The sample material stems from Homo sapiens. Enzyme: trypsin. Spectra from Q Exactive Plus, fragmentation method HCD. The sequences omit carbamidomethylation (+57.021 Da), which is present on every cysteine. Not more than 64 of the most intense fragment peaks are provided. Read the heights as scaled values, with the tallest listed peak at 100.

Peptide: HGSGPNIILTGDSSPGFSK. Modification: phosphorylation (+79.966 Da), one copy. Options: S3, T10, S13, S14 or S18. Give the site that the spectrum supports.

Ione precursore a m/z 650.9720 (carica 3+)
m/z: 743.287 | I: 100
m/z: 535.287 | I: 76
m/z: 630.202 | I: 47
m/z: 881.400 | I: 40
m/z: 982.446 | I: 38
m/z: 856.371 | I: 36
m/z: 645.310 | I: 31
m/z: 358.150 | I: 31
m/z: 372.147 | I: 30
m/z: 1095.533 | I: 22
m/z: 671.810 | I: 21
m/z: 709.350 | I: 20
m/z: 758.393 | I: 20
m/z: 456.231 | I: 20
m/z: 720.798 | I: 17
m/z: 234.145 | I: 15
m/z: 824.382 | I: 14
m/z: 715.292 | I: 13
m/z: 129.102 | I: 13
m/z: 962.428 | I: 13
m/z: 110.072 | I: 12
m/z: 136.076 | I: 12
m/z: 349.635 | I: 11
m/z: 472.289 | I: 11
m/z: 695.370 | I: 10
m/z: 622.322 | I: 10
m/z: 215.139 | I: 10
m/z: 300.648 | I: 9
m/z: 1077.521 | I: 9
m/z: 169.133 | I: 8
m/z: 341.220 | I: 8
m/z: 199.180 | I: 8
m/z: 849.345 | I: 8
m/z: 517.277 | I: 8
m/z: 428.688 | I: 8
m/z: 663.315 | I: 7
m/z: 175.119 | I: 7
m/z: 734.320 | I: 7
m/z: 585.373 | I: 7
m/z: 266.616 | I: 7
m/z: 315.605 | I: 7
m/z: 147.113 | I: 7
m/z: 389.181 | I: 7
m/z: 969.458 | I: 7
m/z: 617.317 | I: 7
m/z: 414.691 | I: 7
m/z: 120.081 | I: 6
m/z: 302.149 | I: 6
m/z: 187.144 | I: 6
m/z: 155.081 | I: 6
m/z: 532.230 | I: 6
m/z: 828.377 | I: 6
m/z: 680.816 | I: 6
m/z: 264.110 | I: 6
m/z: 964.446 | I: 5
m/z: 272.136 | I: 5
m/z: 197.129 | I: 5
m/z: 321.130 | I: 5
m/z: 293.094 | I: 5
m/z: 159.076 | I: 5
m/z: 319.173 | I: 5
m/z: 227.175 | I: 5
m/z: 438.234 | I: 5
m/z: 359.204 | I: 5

The fragment evidence, b6 at 630.202, b7 at 743.287 and y10 at 982.446, agrees with S3 but not with T10. The site that agrees with b6 at 630.202, b7 at 743.287 and y9 at 881.400 is S3 and not S13. Agreement with b6 at 630.202, b7 at 743.287 and y9 at 881.400 is found for S3 but not for S14. site: S3 | peptide: HGS(ph)GPNIILTGDSSPGFSK.

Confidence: very high, 99%
Assignments: 743.29 = b7, 535.29 = y5, 630.20 = b6, 881.40 = y9, 982.45 = y10, 856.37 = b8, 645.31 = b7-H3PO4, 372.15 = b7^2+, 1095.53 = y11, 709.35 = y7, 758.39 = b8-H3PO4, 234.15 = y2, 824.38 = y8, 715.29 = a7, 129.10 = y1-H2O, 110.07 = Imm-H, 622.32 = y6, 215.14 = int LT, 1077.52 = y11-H2O, 341.22 = int NII, 199.18 = int II-CO, 517.28 = y5-H2O, 428.69 = b8^2+, 266.62 = b6-H3PO4^2+, 315.61 = b6^2+, 147.11 = y1, 389.18 = int SPGF, 969.46 = b9, 120.08 = Imm-F, 302.15 = int PGF, 187.14 = int LT-CO, 155.08 = int GP, 532.23 = b6-H3PO4, 828.38 = a8, 264.11 = b3-H3PO4, 197.13 = int LT-H2O, 321.13 = b4-H3PO4, 159.08 = int TG, 227.18 = int II, 438.23 = y4